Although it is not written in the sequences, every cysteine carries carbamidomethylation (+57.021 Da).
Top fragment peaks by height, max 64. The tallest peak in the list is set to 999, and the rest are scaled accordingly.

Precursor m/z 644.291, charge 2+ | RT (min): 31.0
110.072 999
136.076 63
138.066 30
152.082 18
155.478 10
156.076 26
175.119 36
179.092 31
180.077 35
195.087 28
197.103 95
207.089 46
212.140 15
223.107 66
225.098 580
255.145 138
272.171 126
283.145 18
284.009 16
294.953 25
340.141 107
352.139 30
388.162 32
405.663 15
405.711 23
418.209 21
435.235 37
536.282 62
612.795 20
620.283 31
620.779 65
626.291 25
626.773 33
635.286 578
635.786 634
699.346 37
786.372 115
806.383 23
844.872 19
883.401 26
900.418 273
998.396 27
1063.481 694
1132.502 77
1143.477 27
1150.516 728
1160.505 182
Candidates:
1. HSYNSYTYPR [near certain, 99%]
PTMs: none
Chemical formula: C58H78N16O18
Matched intensity: 86%
Backbone bonds with an ion: 9 of 9
Observed mass: 1286.567 Da
Order not fixed by the main ion series: none
Fragment assignments: 175.119: y1, 272.171: y2, 435.235: y3, 536.282: y4, 699.346: y5, 786.372: y6, 900.418: y7, 1063.481: y8, 1150.516: y9, 225.098: b2, 388.162: b3, 255.145: y2-NH3, 418.209: y3-NH3, 883.401: y7-NH3, 1132.502: y9-H2O, 207.089: b2-H2O, 998.396: b8-H2O, 197.103: a2, 635.286: prec-H2O++, 110.072: imm. H, 136.076: imm. Y, 635.786: prec-H2O++ M+1

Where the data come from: The sample material stems from Homo sapiens. Acquired with HCD fragmentation.